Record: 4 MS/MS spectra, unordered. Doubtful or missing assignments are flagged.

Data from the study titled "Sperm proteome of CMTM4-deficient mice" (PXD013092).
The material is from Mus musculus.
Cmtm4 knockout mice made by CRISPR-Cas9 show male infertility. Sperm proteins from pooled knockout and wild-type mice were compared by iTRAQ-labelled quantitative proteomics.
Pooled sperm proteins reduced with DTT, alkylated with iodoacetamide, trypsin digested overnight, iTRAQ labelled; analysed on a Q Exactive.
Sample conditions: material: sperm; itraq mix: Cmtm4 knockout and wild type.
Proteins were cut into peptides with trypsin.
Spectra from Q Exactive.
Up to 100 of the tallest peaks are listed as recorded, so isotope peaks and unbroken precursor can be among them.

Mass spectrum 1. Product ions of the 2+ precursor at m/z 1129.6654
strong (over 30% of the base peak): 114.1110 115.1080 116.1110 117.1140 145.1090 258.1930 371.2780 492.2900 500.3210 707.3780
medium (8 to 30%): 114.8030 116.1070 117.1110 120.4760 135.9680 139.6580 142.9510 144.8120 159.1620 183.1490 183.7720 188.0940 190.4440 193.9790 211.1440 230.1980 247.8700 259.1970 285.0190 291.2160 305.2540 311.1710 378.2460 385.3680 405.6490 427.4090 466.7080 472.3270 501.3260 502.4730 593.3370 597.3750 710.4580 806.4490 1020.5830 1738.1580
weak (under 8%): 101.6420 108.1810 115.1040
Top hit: [iTRAQ4plex]-LLEPLVTQVTTLVNTNSK[iTRAQ4plex]
Confidence in the match: moderate
Close rivals: [iTRAQ4plex]-LLEPLVTQVTTLVNTSNK[iTRAQ4plex] (very low)
Fragment ions (top candidate): 114.1110 [reporter ion], 115.1040 [reporter ion], 115.1080 [reporter ion], 116.1070 [reporter ion], 116.1110 [reporter ion], 117.1110 [reporter ion], 117.1140 [reporter ion], 145.1090 [intact tag], 183.1490 [PL-CO internal], 211.1440 [PL internal], 230.1980 [a1], 258.1930 [b1], 259.1970 [b1 isotope], 291.2160 [y1], 371.2780 [b2], 378.2460 [y2], 472.3270 [a3], 492.2900 [y3], 500.3210 [b3], 501.3260 [b3 isotope], 593.3370 [y4], 597.3750 [b4], 707.3780 [y5], 710.4580 [b5], 806.4490 [y6], 1020.5830 [y8]

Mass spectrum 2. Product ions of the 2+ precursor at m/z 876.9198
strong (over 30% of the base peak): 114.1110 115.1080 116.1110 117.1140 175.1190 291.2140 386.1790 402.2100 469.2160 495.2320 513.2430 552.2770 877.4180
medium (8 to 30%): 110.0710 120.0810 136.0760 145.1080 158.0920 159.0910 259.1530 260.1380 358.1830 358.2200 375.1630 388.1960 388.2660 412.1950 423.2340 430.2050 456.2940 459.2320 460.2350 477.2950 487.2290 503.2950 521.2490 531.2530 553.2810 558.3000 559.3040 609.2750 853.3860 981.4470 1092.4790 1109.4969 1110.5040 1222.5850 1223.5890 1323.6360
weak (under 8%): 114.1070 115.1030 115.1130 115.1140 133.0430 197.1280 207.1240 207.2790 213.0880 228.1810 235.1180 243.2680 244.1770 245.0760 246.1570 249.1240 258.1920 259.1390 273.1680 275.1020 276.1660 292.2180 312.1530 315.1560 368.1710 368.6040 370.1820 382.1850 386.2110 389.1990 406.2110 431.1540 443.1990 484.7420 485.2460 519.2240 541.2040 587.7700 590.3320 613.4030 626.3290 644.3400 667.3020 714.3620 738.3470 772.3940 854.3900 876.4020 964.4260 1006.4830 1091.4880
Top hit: [iTRAQ4plex]-DST[Dehydrated]TLQQWDEFTR
Confidence in the match: low
Close rivals: [iTRAQ4plex]-DS[Dehydrated]TTLQQWDEFTR (low)
Protein match: Tektin-2 (Tekt2, Q922G7)
Organism: Mus musculus
Fragment ions (top candidate): 114.1070 [reporter ion], 114.1110 [reporter ion], 115.1030 [reporter ion], 115.1080 [reporter ion], 115.1130 [reporter ion], 115.1140 [reporter ion], 116.1110 [reporter ion], 117.1140 [reporter ion], 120.0810 [imm(F)], 145.1080 [intact tag], 158.0920 [y1-NH3], 159.0910 [imm(W)], 175.1190 [y1], 245.0760 [DE internal], 249.1240 [FT internal], 259.1390 [y2-NH3], 260.1380 [b1], 276.1660 [y2], 402.2100 [a3], 406.2110 [y3-NH3], 412.1950 [b3-H2O], 423.2340 [y3], 430.2050 [b3], 431.1540 [WDE internal], 513.2430 [b4-H2O], 531.2530 [b4], 552.2770 [y4], 553.2810 [y4 isotope], 626.3290 [b5-H2O], 644.3400 [b5], 667.3020 [y5], 738.3470 [y12-H2O 2+], 772.3940 [b6], 853.3860 [y6], 854.3900 [y6 isotope], 964.4260 [y7-NH3], 981.4470 [y7], 1091.4880 [y8-H2O], 1092.4790 [y8-NH3], 1109.4969 [y8], 1110.5040 [y8 isotope], 1222.5850 [y9], 1223.5890 [y9 isotope], 1323.6360 [y10]

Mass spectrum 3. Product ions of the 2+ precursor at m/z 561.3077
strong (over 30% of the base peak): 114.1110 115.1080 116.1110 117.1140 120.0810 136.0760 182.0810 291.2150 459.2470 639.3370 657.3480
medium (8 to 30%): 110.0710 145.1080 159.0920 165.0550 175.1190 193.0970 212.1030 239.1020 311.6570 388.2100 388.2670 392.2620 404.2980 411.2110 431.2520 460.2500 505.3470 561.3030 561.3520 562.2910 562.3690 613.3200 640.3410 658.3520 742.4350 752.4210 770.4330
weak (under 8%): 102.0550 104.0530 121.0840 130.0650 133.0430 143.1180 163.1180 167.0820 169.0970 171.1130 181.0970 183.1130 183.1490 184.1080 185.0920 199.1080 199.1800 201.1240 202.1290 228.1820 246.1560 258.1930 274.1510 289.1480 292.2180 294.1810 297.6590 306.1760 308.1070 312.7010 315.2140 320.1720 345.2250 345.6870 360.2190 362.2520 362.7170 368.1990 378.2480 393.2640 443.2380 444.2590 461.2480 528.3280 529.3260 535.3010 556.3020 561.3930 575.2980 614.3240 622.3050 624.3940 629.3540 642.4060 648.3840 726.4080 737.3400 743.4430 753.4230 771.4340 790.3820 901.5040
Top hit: [iTRAQ4plex]-GWAPTLIGY
Confidence in the match: very high
Close rivals: n/a
Mods: an iTRAQ 4-plex tag on the N-terminus
Error: -2.7 ppm
Matched intensity: 57%
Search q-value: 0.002
Protein match: Solute carrier family 25 member 3 (Slc25a3, Q8VEM8)
Organism: Mus musculus
Fragment ions: 114.1110 [reporter ion], 115.1080 [reporter ion], 116.1110 [reporter ion], 117.1140 [reporter ion], 136.0760 [imm(Y)], 143.1180 [IG-CO internal], 145.1080 [intact tag], 159.0920 [imm(W)], 169.0970 [AP internal], 171.1130 [IG internal], 181.0970 [PT-H2O internal], 182.0810 [y1], 199.1080 [PT internal], 202.1290 [b1], 239.1020 [y2], 360.2190 [a2], 388.2100 [b2], 431.2520 [a3], 459.2470 [b3], 460.2500 [b3 isotope], 556.3020 [b4], 629.3540 [a5], 639.3370 [b5-H2O], 640.3410 [b5-H2O isotope], 657.3480 [b5], 658.3520 [b5 isotope], 742.4350 [a6], 743.4430 [a6 isotope], 752.4210 [b6-H2O], 753.4230 [b6-H2O isotope], 770.4330 [b6], 771.4340 [b6 isotope]

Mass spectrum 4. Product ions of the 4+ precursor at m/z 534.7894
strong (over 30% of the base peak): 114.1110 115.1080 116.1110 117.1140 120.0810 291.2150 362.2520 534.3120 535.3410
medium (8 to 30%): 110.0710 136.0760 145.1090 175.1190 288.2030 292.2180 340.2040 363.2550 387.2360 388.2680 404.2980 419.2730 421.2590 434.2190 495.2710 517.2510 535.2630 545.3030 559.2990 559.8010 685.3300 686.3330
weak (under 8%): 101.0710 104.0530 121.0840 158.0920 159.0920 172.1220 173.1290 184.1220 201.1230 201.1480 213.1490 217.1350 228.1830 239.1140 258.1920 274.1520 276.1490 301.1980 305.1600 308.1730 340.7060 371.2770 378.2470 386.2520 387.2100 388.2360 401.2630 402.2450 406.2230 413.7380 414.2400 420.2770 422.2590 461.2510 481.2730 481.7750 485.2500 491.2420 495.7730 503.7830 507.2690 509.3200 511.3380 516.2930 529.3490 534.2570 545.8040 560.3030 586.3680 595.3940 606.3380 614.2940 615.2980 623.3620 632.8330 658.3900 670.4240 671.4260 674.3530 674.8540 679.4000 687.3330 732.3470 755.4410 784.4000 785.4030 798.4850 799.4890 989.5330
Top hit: [iTRAQ4plex]-FK[iTRAQ4plex]DFYQFTFNFAK[iTRAQ4plex] via the M+1 peak
Confidence in the match: very high
Close rivals: n/a
Mods: an iTRAQ 4-plex tag on the N-terminus, an iTRAQ 4-plex tag on K2 and an iTRAQ 4-plex tag on K13
Matched intensity: 50%
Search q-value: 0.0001
Fragment ions: 101.0710 [imm(Q)], 114.1110 [reporter ion], 115.1080 [reporter ion], 116.1110 [reporter ion], 117.1140 [reporter ion], 120.0810 [imm(F)], 121.0840 [imm(F) isotope], 136.0760 [imm(Y)], 145.1090 [intact tag], 291.2150 [y1], 292.2180 [y1 isotope], 340.2040 [b3 2+], 340.7060 [b3 2+ isotope], 362.2520 [y2], 363.2550 [y2 isotope], 413.7380 [b4 2+], 414.2400 [b4 2+ isotope], 495.2710 [b5 2+], 495.7730 [b5 2+ isotope], 509.3200 [y3], 559.2990 [b6 2+], 559.8010 [b6 2+ isotope], 560.3030 [b6 2+ 2nd isotope], 606.3380 [y4-NH3], 623.3620 [y4], 632.8330 [b7 2+], 674.3530 [b8-H2O 2+], 674.8540 [b8-H2O 2+ isotope], 679.4000 [b3], 989.5330 [b5]